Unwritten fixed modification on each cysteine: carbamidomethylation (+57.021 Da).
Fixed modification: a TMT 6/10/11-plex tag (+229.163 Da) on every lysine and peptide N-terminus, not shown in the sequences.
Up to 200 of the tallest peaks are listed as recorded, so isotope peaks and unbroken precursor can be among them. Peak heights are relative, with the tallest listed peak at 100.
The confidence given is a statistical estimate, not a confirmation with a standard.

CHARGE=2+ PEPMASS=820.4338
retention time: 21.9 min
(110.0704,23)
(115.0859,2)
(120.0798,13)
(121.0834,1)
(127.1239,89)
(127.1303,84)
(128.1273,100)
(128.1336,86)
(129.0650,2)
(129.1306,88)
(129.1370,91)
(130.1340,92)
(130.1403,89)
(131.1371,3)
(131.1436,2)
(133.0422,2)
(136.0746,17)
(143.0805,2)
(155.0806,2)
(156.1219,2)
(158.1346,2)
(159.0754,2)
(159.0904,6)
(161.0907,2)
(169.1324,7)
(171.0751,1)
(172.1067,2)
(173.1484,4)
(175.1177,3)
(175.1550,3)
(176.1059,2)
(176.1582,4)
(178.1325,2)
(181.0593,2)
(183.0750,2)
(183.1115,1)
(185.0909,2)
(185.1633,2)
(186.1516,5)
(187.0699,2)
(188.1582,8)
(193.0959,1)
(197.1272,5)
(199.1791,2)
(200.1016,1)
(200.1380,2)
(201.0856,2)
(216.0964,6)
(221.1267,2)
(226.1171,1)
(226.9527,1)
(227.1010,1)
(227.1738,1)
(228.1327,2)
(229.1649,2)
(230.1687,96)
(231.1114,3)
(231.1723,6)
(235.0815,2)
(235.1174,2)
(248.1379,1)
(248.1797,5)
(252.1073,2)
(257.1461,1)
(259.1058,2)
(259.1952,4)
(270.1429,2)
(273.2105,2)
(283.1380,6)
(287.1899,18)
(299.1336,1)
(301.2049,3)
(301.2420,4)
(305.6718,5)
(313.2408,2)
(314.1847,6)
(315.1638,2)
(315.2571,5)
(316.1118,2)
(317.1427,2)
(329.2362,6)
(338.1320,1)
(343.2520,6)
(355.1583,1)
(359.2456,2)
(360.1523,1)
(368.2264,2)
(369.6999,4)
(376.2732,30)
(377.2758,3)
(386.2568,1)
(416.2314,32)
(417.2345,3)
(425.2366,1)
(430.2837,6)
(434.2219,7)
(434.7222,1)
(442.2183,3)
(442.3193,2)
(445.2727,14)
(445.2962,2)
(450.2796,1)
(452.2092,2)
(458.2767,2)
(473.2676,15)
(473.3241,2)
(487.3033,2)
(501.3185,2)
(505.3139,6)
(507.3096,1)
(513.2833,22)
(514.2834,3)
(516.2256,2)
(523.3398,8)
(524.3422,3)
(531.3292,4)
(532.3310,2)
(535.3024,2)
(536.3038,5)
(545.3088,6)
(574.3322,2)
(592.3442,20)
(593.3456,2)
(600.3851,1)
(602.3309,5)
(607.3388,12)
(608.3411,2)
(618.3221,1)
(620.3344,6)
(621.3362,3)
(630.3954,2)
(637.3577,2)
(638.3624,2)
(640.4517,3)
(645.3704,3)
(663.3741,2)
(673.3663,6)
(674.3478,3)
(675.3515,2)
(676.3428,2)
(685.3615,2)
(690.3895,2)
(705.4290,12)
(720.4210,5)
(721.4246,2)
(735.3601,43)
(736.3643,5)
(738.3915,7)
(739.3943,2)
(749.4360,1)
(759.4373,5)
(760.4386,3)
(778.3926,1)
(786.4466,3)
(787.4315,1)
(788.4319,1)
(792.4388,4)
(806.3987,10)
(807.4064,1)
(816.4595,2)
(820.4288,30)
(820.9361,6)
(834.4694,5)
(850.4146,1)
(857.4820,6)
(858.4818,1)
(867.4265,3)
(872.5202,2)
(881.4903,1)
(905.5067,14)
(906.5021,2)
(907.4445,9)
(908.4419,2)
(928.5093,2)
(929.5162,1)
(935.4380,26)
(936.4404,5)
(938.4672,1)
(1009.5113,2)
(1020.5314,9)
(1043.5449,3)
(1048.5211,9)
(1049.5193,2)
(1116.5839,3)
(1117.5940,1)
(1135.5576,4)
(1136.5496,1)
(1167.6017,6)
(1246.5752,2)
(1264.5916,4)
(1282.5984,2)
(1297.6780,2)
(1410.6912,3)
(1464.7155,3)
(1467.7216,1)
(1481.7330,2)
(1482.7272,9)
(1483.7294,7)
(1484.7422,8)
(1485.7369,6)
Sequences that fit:
1. GWFDAELSEK (confidence 99%)
Elemental formula: C70[13C]8H116N14[15N]2O22
Calculated mass: 1638.8659 Da
Error: -7.8 ppm
Intensity explained: 70%
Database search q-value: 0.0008
Neutral mass: 1638.853 Da
Fragment ions: 120.0798 = imm. F, 121.0834 = imm. F M+1, 127.1239 = tag reporter, 127.1303 = tag reporter, 128.1273 = tag reporter, 128.1336 = tag reporter, 129.1306 = tag reporter, 129.1370 = tag reporter, 130.1340 = tag reporter, 130.1403 = tag reporter, 131.1371 = tag reporter, 131.1436 = tag reporter, 159.0904 = imm. W, 230.1687 = cleaved tag, 231.1723 = cleaved tag M+1, 259.1952 = a1, 287.1899 = b1, 316.1118 = internal-DAE, 359.2456 = y1-NH3, 376.2732 = y1, 377.2758 = y1 M+1, 445.2727 = a2, 473.2676 = b2, 487.3033 = y2-H2O, 505.3139 = y2, 574.3322 = y3-H2O, 592.3442 = y3, 593.3456 = y3 M+1, 620.3344 = b3, 621.3362 = b3 M+1, 705.4290 = y4, 735.3601 = b4, 736.3643 = b4 M+1, 806.3987 = b5, 807.4064 = b5 M+1, 816.4595 = y5-H2O, 820.4288 = p^2+, 820.9361 = p^2+ M+1, 834.4694 = y5, 905.5067 = y6, 906.5021 = y6 M+1, 907.4445 = a6, 908.4419 = a6 M+1, 935.4380 = b6, 936.4404 = b6 M+1, 1020.5314 = y7, 1048.5211 = b7, 1049.5193 = b7 M+1, 1135.5576 = b8, 1167.6017 = y8, 1246.5752 = b9-H2O, 1264.5916 = b9

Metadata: They suggest casein labelled with tandem mass tags (TMT) and measured in four runs, possibly as a method or standard test. The digesting enzyme was trypsin. Fragmentation was done with HCD.